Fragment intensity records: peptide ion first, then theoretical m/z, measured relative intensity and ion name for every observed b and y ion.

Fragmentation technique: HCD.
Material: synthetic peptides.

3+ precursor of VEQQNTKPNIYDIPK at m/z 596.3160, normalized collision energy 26
1. 147.113 ; intensité 4 <y1>
2. 229.118 ; intensité 81 <b2>
3. 244.166 ; intensité 69 <y2>
4. 318.174 ; intensité 3 <y5(2+)>
5. 357.177 ; intensité 18 <b3>
6. 357.250 ; intensité 22 <y3>
7. 374.716 ; intensité 1 <y6(2+)>
8. 414.714 ; intensité 1 <b7(2+)>
9. 431.737 ; intensité 1 <y7(2+)>
10. 463.241 ; intensité 1 <b8(2+)>
11. 472.277 ; intensité 7 <y4>
12. 480.263 ; intensité 28 <y8(2+)>
13. 485.235 ; intensité 6 <b4>
14. 544.311 ; intensité 20 <y9(2+)>
15. 576.804 ; intensité 2 <b10(2+)>
16. 594.835 ; intensité 18 <y10(2+)>
17. 599.278 ; intensité 3 <b5>
18. 635.340 ; intensité 16 <y5>
19. 651.856 ; intensité 56 <y11(2+)>
20. 658.336 ; intensité 1 <b11(2+)>
21. 700.326 ; intensité 3 <b6>
22. 715.886 ; intensité 54 <y12(2+)>
23. 748.424 ; intensité 4 <y6>
24. 772.391 ; intensité 11 <b13(2+)>
25. 779.915 ; intensité 100 <y13(2+)>
26. 828.421 ; intensité 2 <b7>
27. 844.436 ; intensité 55 <y14(2+)>
28. 862.467 ; intensité 3 <y7>
29. 959.520 ; intensité 29 <y8>
30. 1039.517 ; intensité 1 <b9>
31. 1087.615 ; intensité 2 <y9>
32. 1188.662 ; intensité 2 <y10>
33. 1302.705 ; intensité 2 <y11>
34. 1315.664 ; intensité 4 <b11>
35. 1430.691 ; intensité 1 <b12>

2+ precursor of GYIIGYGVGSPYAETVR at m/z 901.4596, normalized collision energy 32
1. 175.119 ; intensité 9 <y1>
2. 221.092 ; intensité 38 <b2>
3. 274.187 ; intensité 2 <y2>
4. 334.176 ; intensité 53 <b3>
5. 375.235 ; intensité 9 <y3>
6. 447.260 ; intensité 3 <b4>
7. 461.735 ; intensité 1 <y8(2+)>
8. 504.278 ; intensité 10 <y4>
9. 504.282 ; intensité 10 <b5>
10. 575.315 ; intensité 4 <y5>
11. 667.345 ; intensité 2 <b6>
12. 678.333 ; intensité 1 <y13(2+)>
13. 724.366 ; intensité 2 <b7>
14. 738.378 ; intensité 2 <y6>
15. 823.435 ; intensité 1 <b8>
16. 835.431 ; intensité 42 <y7>
17. 922.463 ; intensité 23 <y8>
18. 979.484 ; intensité 100 <y9>
19. 1078.553 ; intensité 22 <y10>
20. 1135.574 ; intensité 81 <y11>
21. 1298.638 ; intensité 32 <y12>
22. 1298.642 ; intensité 32 <b13>
23. 1355.659 ; intensité 85 <y13>
24. 1468.743 ; intensité 20 <y14>
25. 1581.827 ; intensité 1 <y15>

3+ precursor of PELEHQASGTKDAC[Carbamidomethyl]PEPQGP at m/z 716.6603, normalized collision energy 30
1. 116.071 ; intensité 55 <y1>
2. 173.092 ; intensité 100 <y2>
3. 227.103 ; intensité 32 <b2>
4. 301.151 ; intensité 7 <y3>
5. 340.187 ; intensité 7 <b3>
6. 367.677 ; intensité 5 <b6(2+)>
7. 398.203 ; intensité 58 <y4>
8. 403.196 ; intensité 3 <b7(2+)>
9. 469.229 ; intensité 11 <b4>
10. 527.246 ; intensité 1 <y5>
11. 589.794 ; intensité 2 <b11(2+)>
12. 606.288 ; intensité 18 <b5>
13. 624.299 ; intensité 7 <y6>
14. 647.307 ; intensité 8 <b12(2+)>
15. 672.298 ; intensité 1 <y13(2+)>
16. 682.826 ; intensité 9 <b13(2+)>
17. 734.347 ; intensité 18 <b6>
18. 762.841 ; intensité 32 <b14(2+)>
19. 784.329 ; intensité 2 <y7>
20. 805.384 ; intensité 21 <b7>
21. 811.367 ; intensité 7 <b15(2+)>
22. 840.376 ; intensité 2 <y16(2+)>
23. 875.889 ; intensité 62 <b16(2+)>
24. 892.416 ; intensité 9 <b8>
25. 904.897 ; intensité 1 <y17(2+)>
26. 924.415 ; intensité 5 <b17(2+)>
27. 949.437 ; intensité 4 <b9>
28. 988.444 ; intensité 16 <b18(2+)>
29. 1016.955 ; intensité 5 <b19(2+)>
30. 1050.485 ; intensité 7 <b10>
31. 1178.580 ; intensité 3 <b11>
32. 1256.558 ; intensité 1 <y12>
33. 1293.607 ; intensité 3 <b12>
34. 1364.644 ; intensité 4 <b13>
35. 1524.675 ; intensité 7 <b14>
36. 1750.770 ; intensité 2 <b16>

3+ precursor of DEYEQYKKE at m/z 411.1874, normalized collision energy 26
1. 148.060 ; intensité 21 <y1>
2. 245.077 ; intensité 19 <b2>
3. 276.155 ; intensité 9 <y2>
4. 284.160 ; intensité 4 <y4(2+)>
5. 348.190 ; intensité 4 <y5(2+)>
6. 412.711 ; intensité 30 <y6(2+)>
7. 494.243 ; intensité 100 <y7(2+)>
8. 558.764 ; intensité 8 <y8(2+)>
9. 567.314 ; intensité 8 <y4>
10. 695.372 ; intensité 13 <y5>
11. 824.415 ; intensité 5 <y6>

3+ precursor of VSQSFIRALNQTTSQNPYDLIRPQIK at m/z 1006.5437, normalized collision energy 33
1. 147.113 ; intensité 12 <y1>
2. 434.292 ; intensité 8 <y7(2+)>
3. 485.308 ; intensité 23 <y4>
4. 621.864 ; intensité 58 <y10(2+)>
5. 622.841 ; intensité 9 <b11(2+)>
6. 641.409 ; intensité 27 <y5>
7. 678.885 ; intensité 8 <y11(2+)>
8. 754.493 ; intensité 11 <y6>
9. 818.452 ; intensité 9 <b7>
10. 867.577 ; intensité 26 <y7>
11. 982.604 ; intensité 29 <y8>
12. 1002.573 ; intensité 24 <b9>
13. 1116.616 ; intensité 19 <b10>
14. 1145.668 ; intensité 20 <y9>
15. 1242.720 ; intensité 100 <y10>
16. 1244.675 ; intensité 18 <b11>
17. 1267.161 ; intensité 12 <b22(2+)>
18. 1356.763 ; intensité 29 <y11>
19. 1446.770 ; intensité 13 <b13>
20. 1775.903 ; intensité 10 <b16>

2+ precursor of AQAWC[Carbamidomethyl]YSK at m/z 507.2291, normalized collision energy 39
1. 136.074 ; intensité 28 <Y immonium>
2. 147.113 ; intensité 29 <y1>
3. 200.103 ; intensité 100 <b2>
4. 234.145 ; intensité 73 <y2>
5. 271.140 ; intensité 15 <b3>
6. 397.208 ; intensité 68 <y3>
7. 457.219 ; intensité 1 <b4>
8. 557.239 ; intensité 81 <y4>
9. 743.318 ; intensité 24 <y5>
10. 814.355 ; intensité 31 <y6>
11. 942.414 ; intensité 1 <y7>